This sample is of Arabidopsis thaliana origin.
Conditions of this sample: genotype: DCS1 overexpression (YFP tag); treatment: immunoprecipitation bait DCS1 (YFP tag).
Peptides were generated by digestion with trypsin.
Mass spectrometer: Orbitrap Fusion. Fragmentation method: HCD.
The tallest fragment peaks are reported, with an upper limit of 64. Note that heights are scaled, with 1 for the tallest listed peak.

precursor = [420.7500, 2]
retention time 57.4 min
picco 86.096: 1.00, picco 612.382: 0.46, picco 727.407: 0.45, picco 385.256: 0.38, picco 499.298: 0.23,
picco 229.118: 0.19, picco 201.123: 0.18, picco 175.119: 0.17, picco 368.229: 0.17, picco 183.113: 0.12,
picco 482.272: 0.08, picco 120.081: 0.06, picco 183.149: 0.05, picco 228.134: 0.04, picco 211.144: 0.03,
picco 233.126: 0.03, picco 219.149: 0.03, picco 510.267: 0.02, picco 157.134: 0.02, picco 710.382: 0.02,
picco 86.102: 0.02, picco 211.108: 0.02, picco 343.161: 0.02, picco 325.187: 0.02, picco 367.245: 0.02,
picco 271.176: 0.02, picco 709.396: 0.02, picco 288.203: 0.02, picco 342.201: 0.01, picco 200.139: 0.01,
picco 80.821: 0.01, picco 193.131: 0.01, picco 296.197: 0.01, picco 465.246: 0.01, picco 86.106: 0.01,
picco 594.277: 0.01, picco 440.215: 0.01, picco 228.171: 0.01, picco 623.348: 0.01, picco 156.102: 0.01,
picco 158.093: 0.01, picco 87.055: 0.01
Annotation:
ion	m/z
L/I immonium	86.096
N immonium	87.055
y1-NH3	158.093
y1	175.119
internal PI-CO	183.149
internal LN-CO	200.139
a2	201.123
b2-H2O	211.108
internal PI	211.144
internal LN	228.134
b2	229.118
y2-NH3	271.176
y2	288.203
internal LNP	325.187
b3	342.201
internal DLN	343.161
y3-H2O	367.245
y3-NH3	368.229
y3	385.256
internal DLNP	440.215
y4-NH3	482.272
y4	499.298
y5	612.382
y6-H2O	709.396
y6-NH3	710.382
y6	727.407
Possible sequences: {"IDLNPIR": "65%", "LDINPLR": "30%"}
These differ only by I and L, which have the same mass.
Neutral mass: 839.485 Da